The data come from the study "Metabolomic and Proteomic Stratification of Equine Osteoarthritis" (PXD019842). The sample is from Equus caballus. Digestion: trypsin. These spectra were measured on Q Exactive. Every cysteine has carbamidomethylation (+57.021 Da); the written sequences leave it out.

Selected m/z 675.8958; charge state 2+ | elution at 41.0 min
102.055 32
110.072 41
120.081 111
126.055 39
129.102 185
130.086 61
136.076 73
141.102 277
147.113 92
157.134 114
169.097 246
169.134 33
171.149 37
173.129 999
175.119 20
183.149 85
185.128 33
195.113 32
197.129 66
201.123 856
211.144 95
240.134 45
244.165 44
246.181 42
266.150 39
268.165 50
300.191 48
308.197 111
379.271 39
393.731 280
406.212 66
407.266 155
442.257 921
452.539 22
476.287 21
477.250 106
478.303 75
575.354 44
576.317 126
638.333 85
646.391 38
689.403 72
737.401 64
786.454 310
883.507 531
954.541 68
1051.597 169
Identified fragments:
m/z 147.113: y1
m/z 246.181: y2
m/z 406.212: y3
m/z 477.250: y4
m/z 576.317: y5
m/z 689.403: y6
m/z 786.454: y7
m/z 393.731: y7++
m/z 883.507: y8
m/z 442.257: y8++
m/z 954.541: y9
m/z 1051.597: y10
m/z 201.123: b2
m/z 300.191: b3
m/z 129.102: y1-H2O
m/z 130.086: y1-NH3
m/z 173.129: a2
m/z 141.102: int. PA-CO
m/z 169.097: int. PA
m/z 169.134: int. VP-CO
m/z 183.149: int. PL-CO
m/z 195.113: int. PP
m/z 197.129: int. VP
m/z 211.144: int. PL
m/z 266.150: int. PAP
m/z 268.165: int. VPA
m/z 308.197: int. PPL
m/z 407.266: int. PPLV
m/z 476.287: int. PAPPL
m/z 478.303: int. PPLVA
m/z 575.354: int. PAPPLV
m/z 638.333: int. PPLVAC
Top hit: SIVPAPPLVACVK (prob. 0.99)
Modified residues: only the fixed ones | Elemental formula: C62H107N15O16S | Mass error: +2.2 ppm | Matched intensity: 89% | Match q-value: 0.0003